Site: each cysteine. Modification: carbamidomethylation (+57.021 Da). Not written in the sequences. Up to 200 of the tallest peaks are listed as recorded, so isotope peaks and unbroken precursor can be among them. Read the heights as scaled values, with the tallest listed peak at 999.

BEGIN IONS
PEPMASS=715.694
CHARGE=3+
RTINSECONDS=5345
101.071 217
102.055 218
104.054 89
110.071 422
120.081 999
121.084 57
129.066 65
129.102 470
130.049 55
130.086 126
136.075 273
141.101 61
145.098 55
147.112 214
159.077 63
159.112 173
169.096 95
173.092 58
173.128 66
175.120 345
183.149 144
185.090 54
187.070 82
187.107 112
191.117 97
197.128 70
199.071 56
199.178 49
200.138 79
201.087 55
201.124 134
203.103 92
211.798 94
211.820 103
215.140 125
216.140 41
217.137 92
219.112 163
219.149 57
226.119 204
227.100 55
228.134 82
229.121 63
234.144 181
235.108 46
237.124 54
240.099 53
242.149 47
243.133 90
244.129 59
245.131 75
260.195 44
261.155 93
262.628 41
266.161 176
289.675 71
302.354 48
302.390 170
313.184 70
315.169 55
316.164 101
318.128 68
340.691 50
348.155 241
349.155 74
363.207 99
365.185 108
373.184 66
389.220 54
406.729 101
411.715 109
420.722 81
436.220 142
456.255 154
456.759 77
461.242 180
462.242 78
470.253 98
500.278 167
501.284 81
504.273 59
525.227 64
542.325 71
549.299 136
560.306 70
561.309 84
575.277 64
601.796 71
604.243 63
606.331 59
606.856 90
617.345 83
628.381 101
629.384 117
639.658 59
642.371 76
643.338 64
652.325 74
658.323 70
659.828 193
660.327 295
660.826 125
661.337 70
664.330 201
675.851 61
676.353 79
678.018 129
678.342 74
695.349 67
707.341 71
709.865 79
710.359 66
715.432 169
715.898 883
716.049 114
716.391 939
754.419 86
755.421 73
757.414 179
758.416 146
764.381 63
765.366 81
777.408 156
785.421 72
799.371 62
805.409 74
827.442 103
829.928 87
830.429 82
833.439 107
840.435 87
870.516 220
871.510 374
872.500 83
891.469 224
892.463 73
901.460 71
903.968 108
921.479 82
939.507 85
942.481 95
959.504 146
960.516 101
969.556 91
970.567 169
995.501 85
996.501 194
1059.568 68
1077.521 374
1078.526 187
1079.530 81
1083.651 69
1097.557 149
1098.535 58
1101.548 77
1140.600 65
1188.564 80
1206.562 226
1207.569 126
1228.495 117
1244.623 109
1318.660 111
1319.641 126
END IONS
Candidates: {"HKPGSVFSVEGENLDLAMSK": "confident"}
Mods: none
Theoretical neutral mass: 2144.0572 Da
Share of listed intensity explained: 33%
Bond coverage: 14 of 19
Neutral mass: 2144.060 Da
Order taken from the database: H1-K2, G4-V6, F7-S8, G11-E12
Fragment matches:
120.081 → imm. F
129.102 → y1-H2O
110.071 → imm. H
1077.521 → y10
348.155 → y3-NH3
1206.562 → y11
891.469 → y8
102.055 → imm. E
147.112 → y1
226.119 → internal GSV-H2O
664.330 → y6
1078.526 → y10 isotope
234.144 → y2
461.242 → b9-H2O^2
266.161 → b2
777.408 → y7
436.220 → y4
549.299 → y5
130.086 → y1-NH3
1207.569 → y11 isotope
411.715 → b8-H2O^2
365.185 → y3
316.164 → internal LAM
363.207 → b3
470.253 → b9^2
104.054 → imm. M
840.435 → b8
939.507 → b9
995.501 → y19-H2O^2
921.479 → b9-H2O
1079.530 → y10 2nd isotope
420.722 → b8^2
1188.564 → y11-H2O
245.131 → b5-H2O^2
349.155 → y3-NH3 isotope
892.463 → y8 isotope
575.277 → internal PGSVFS
606.331 → b6
244.129 → internal GSV
121.084 → imm. F isotope
Looks chimeric with: FAELVLEKPLDR (2+), giving y1 175.120, b2 219.112, y4 500.278, b5 560.306, y5 628.381, y6 757.414, y8 969.556

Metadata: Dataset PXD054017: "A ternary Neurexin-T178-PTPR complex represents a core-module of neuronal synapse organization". The study's record names Mus musculus and Rattus norvegicus. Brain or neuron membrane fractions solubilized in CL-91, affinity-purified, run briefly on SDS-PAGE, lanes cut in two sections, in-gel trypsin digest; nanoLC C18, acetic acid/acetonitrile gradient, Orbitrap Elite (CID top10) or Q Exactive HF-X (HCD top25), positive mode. The sample: material: brain membrane fraction; treatment: none (input membranes); method: Q Exactive HF-X, HCD top25. Proteins were subjected to digestion with trypsin. Dissociation method: HCD.